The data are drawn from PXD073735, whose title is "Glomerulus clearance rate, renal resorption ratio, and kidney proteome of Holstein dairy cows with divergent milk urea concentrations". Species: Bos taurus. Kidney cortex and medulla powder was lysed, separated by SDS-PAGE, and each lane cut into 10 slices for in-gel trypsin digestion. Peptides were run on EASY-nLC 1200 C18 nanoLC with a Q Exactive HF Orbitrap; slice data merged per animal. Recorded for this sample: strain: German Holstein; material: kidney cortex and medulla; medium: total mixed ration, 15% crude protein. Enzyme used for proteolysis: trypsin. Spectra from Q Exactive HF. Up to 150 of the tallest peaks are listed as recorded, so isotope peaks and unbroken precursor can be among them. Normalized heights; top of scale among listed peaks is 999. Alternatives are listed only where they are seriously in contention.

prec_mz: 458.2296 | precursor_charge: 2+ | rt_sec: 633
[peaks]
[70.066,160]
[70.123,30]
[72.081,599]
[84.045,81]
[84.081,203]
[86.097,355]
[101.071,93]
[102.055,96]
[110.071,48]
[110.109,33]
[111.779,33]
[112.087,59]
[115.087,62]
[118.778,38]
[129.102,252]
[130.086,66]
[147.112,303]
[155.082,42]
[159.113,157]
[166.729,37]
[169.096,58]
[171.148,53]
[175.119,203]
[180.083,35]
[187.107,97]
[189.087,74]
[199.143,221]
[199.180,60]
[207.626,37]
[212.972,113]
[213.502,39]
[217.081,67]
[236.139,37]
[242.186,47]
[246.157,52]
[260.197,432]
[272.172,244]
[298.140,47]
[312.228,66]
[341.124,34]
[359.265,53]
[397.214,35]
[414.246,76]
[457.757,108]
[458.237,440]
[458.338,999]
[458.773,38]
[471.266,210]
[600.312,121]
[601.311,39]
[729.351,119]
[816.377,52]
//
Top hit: VSEEGPAAR (confidence 99%)
Mods: none | Calculated monoisotopic mass: 914.4458 Da | Intensity explained: 33% | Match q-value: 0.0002 | Protein match: Protein scribble homolog (SCRIB, A0A3Q1LUY1) | Protein positions: 751-759 | Organism: Bos taurus | Order not fixed by the main ion series: P6-A7
Peak labels: 70.066 P immonium, 72.081 V immonium, 84.045 E-H2O immonium, 102.055 E immonium, 112.087 R-NH3 immonium, 159.113 a2, 169.096 b2-H2O, 175.119 y1, 187.107 b2, 207.626 y4++, 236.139 y5++, 246.157 y2, 298.140 b3-H2O, 397.214 y4-NH3, 414.246 y4, 471.266 y5, 600.312 y6, 601.311 y6 13C, 729.351 y7, 816.377 y8